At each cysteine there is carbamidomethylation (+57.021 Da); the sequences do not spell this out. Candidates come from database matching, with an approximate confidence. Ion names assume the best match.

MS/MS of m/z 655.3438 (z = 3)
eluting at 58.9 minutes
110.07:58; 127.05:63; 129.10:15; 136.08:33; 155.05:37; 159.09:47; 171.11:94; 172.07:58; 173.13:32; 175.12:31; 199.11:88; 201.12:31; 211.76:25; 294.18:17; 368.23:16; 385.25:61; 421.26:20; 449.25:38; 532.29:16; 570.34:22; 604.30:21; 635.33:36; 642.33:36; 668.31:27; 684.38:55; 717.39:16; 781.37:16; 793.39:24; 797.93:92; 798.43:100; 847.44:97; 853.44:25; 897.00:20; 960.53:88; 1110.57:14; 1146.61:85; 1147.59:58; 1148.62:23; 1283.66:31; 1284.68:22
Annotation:
110.07  H immonium
136.08  Y immonium
155.05  b2-NH3
159.09  W immonium
171.11  internal PT-CO
172.07  b2
175.12  y1
199.11  internal PT
368.23  y3-NH3
385.25  y3
449.25  internal PTLH
570.34  y5
635.33  internal PTLHW
642.33  y10++
684.38  y6
781.37  b14-H2O++
797.93  y13++
798.43  y13++ isotope
847.44  y7
960.53  y8
1146.61  y9
1283.66  y10
Proposed sequence: GNPTPTLHWLYNGQPLR
P(correct): 99%
Elemental formula: C90H134N26O24
Monoisotopic mass: 1963.0064 Da
Bond coverage: 10 of 16
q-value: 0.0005
Measured neutral mass: 1963.010 Da

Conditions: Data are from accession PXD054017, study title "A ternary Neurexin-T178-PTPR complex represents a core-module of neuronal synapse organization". The study covers Mus musculus and Rattus norvegicus. Sample conditions: genotype: T178B knockdown (shRNA); treatment: affinity purification with anti-PTPRS; method: Q Exactive HF-X, HCD top25. Protease: trypsin.